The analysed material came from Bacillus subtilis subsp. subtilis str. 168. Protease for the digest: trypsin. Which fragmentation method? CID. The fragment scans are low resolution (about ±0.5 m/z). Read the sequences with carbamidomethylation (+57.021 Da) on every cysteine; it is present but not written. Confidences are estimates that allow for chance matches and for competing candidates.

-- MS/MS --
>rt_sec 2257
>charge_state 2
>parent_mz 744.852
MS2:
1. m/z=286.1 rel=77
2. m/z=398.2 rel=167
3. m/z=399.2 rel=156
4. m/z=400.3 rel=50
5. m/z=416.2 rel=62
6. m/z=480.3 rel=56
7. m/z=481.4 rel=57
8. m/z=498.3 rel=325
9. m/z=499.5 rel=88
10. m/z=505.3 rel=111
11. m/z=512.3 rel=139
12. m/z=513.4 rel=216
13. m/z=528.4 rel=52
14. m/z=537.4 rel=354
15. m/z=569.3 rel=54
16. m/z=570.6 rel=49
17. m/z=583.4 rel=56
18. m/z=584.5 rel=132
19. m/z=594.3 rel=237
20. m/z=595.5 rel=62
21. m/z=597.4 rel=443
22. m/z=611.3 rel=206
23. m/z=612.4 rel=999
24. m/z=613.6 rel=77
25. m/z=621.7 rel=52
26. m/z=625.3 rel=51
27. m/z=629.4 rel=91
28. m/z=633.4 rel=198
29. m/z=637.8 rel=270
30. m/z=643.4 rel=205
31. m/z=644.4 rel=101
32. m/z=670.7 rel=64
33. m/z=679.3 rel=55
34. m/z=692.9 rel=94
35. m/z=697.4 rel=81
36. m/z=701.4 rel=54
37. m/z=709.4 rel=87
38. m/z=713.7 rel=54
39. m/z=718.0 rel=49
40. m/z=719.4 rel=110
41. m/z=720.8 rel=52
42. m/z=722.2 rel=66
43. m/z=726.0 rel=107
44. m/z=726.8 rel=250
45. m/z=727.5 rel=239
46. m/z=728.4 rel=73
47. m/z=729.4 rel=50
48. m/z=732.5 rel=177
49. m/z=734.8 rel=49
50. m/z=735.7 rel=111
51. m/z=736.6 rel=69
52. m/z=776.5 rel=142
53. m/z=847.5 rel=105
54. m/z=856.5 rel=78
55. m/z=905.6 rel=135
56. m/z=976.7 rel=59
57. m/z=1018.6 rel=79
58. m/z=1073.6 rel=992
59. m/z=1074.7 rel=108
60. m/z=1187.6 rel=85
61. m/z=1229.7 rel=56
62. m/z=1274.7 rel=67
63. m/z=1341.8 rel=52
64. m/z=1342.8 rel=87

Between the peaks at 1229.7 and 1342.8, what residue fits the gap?
Here the gap is 113.1, a match for leucine or isoleucine (L/I) with its residue mass of 113.1.

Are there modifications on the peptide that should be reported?
No, nothing to report.

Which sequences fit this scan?
1. DVSNPEDVQNMIK, 99%

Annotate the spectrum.
398.2 -> b4-H2O, 416.2 -> b4, 505.3 -> y4, 513.4 -> b5, 528.4 -> y9-H2O++, 537.4 -> y9++, 594.3 -> y10++, 625.3 -> b6-NH3, 633.4 -> y5, 637.8 -> y11++, 732.5 -> y6, 735.7 -> precursor-H2O++, 847.5 -> y7, 856.5 -> b8, 976.7 -> y8, 1073.6 -> y9, 1074.7 -> y9 isotope, 1187.6 -> y10, 1229.7 -> b11, 1274.7 -> y11, 1342.8 -> b12

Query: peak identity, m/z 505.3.
The peak at m/z 505.3 is assigned to y4, which represents the last 4 residues (NMIK), charge 1+.